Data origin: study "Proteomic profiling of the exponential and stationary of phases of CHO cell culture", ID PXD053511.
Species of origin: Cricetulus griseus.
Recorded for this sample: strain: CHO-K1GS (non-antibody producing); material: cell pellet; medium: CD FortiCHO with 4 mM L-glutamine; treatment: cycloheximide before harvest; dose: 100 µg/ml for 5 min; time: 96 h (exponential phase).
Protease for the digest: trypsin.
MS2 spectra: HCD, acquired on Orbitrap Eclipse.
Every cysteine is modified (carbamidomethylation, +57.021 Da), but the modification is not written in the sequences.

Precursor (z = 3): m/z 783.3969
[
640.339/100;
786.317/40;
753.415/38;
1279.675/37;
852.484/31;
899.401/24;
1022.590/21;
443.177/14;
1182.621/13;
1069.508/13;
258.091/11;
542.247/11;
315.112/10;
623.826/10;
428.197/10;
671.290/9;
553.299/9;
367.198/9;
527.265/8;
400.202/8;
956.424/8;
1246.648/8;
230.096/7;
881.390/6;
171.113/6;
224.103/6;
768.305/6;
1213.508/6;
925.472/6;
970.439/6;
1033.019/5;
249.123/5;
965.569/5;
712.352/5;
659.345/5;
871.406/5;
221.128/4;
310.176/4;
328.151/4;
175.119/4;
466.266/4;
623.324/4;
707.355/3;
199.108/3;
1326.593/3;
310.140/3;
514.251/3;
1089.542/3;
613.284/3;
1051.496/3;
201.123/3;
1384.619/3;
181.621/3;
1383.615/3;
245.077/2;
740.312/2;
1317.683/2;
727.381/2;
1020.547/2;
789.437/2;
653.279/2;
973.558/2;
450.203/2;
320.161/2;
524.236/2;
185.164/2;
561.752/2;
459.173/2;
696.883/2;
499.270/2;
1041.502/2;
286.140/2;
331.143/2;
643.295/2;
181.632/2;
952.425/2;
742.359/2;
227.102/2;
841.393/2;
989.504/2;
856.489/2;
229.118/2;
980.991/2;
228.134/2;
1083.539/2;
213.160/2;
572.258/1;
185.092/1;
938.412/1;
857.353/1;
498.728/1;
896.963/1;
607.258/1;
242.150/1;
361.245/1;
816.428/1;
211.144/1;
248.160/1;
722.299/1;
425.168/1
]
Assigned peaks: 310.176 y(2); 367.198 y(3); 466.266 y(4); 553.299 y(5); 753.415 y(7); 852.484 y(8); 965.569 y(9); 1022.590 y(10); 1182.621 y(11); 1279.675 y(12); 696.883 y(13)^2; 1089.542 y(20)^2; 171.113 b(2); 613.284 b(6); 712.352 b(7); 841.393 b(8); 956.424 b(9); 1069.508 b(10); 1326.593 b(12); 1383.615 b(13); 938.412 b(9)-H2O; 1051.496 b(10)-H2O; 185.164 LV-CO internal; 199.108 PT internal; 201.123 LS internal; 211.144 IP internal; 213.160 LV internal; 229.118 VE internal; 230.096 PC-CO internal; 245.077 ED internal; 258.091 PC internal; 310.140 PTE-H2O internal; 315.112 PCG internal; 320.161 VGY internal; 328.151 PTE internal; 331.143 CGL internal; 428.197 IPCG internal; 443.177 PTED internal; 459.173 DVED internal; 527.265 PCGLV internal; 542.247 PTEDV internal; 671.290 PTEDVE internal; 1384.619 b(13) iso1
Hits:
  AVPTEDVEDIPCGLVLSSVGYK (prob. 0.99)
Modified residues: only the fixed ones; Elemental formula: C103H166N24O36S; Calculated monoisotopic mass: 2347.1617 Da; Bond coverage: 15 of 21; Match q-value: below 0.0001; Neutral mass: 2347.169 Da